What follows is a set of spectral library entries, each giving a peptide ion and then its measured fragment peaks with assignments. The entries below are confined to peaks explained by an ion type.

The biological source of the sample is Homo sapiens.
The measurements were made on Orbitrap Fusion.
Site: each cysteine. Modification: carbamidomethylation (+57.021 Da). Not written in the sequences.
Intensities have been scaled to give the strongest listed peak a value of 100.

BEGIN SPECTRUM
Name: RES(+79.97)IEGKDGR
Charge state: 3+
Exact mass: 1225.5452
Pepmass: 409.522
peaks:
158.09  6 = y1-NH3
175.12  11 = y1
186.12  17 = internal GK
229.62  11 = y4-NH3^2
232.14  88 = y2
238.13  10 = y4^2
266.65  47 = y5^2
286.15  53 = b2
322.16  21 = y6-H2O^2
330.14  5 = y3-NH3
347.17  100 = y3
355.17  37 = b3-H3PO4
376.86  70 = p-H3PO4^3
449.22  8 = b8-H3PO4^2
468.26  83 = b4-H3PO4
475.26  13 = y4
515.25  6 = y5-NH3
532.28  67 = y5
597.30  38 = b5-H3PO4
643.31  16 = y6-H2O
654.32  21 = b6-H3PO4
661.32  17 = y6
END SPECTRUM
Assignment confidence: very high, 99%

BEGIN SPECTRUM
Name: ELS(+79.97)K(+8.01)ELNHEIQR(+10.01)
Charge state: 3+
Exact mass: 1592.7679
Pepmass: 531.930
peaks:
185.13  25 = y1
215.14  32 = a2
313.18  21 = y2
346.69  56 = y5^2
403.71  14 = y6^2
426.27  84 = y3
460.25  14 = y7^2
499.27  30 = p-H3PO4^3
515.77  21 = y8-H2O^2
524.77  23 = y8^2
555.31  100 = y4
627.34  40 = y10-H3PO4^2
692.37  27 = y5
END SPECTRUM
Assignment confidence: very high, 99%